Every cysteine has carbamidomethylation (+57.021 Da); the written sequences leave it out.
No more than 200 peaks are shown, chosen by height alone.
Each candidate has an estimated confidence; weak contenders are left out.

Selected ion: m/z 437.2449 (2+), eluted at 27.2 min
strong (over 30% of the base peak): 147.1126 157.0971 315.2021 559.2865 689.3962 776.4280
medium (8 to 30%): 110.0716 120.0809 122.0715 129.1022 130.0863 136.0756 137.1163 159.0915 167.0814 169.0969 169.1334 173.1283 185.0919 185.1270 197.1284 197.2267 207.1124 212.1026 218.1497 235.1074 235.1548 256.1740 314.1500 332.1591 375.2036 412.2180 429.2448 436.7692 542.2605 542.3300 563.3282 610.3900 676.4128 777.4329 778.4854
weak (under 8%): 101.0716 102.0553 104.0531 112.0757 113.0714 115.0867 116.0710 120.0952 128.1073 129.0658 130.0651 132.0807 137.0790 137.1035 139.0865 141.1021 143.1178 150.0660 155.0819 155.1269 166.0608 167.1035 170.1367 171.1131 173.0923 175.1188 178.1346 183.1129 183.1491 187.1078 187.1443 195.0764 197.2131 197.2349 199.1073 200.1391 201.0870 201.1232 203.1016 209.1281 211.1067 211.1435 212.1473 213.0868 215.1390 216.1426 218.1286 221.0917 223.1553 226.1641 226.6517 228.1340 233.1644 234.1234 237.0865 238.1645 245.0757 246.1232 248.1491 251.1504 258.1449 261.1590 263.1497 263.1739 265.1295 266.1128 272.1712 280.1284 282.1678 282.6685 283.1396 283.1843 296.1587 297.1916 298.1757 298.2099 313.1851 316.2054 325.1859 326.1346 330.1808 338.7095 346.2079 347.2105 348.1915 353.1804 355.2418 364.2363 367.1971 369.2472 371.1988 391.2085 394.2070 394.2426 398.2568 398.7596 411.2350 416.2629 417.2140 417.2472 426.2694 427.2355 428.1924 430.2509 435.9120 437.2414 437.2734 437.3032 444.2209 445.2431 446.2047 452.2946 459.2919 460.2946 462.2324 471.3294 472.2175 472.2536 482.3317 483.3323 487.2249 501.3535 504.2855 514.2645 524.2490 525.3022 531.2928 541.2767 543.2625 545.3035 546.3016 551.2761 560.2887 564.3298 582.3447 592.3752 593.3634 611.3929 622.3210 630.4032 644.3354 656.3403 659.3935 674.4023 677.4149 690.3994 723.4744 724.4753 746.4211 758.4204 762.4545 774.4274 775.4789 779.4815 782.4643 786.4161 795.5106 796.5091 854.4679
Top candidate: PSFLNPAK (near certain)
Mods: none
Error: -0.4 ppm
Explained intensity: 56%
Bonds covered: 7 of 7
From protein: Phospholipase DDHD1 (DDHD1, Q8NEL9)
Location: 700-707
Organism: Homo sapiens
Measured neutral mass: 872.475 Da
Order not fixed by the main ion series: none
Fragment annotation: 120.0809 F immonium, 129.1022 y1-H2O, 130.0863 y1-NH3, 141.1021 int. PA-CO, 147.1126 y1, 157.0971 a2, 167.0814 b2-H2O, 169.0969 int. PA, 185.0919 b2, 200.1391 y2-H2O, 201.1232 y2-NH3, 207.1124 int. SF-CO, 212.1026 int. NP, 218.1497 y2, 228.1340 int. LN, 233.1644 int. FL-CO, 235.1074 int. SF, 261.1590 int. FL, 283.1396 int. NPA, 297.1916 y3-H2O, 298.1757 y3-NH3, 314.1500 b3-H2O, 315.2021 y3, 316.2054 y3 13C, 325.1859 int. LNP, 330.1808 int. SFL-H2O, 332.1591 b3, 348.1915 int. SFL, 375.2036 int. FLN, 411.2350 y4-H2O, 412.2180 y4-NH3, 417.2472 a4, 427.2355 b4-H2O, 429.2448 y4, 430.2509 y4 13C, 437.2414 prec 2+, 445.2431 b4, 462.2324 int. SFLN, 472.2536 int. FLNP, 525.3022 y5-NH3, 531.2928 a5, 541.2767 b5-H2O, 542.2605 b5-NH3, 542.3300 y5, 543.2625 b5-NH3 13C, 559.2865 b5, 560.2887 b5 13C, 656.3403 b6, 689.3962 y6, 690.3994 y6 13C, 758.4204 y7-H2O, 776.4280 y7, 777.4329 y7 13C

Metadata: The sample originates from Homo sapiens. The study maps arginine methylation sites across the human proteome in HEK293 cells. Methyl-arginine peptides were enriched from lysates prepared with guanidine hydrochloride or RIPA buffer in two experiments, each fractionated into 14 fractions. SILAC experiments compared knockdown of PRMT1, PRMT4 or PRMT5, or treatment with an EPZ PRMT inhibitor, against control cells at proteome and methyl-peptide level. Digestion was done with trypsin. The spectra were recorded with HCD fragmentation.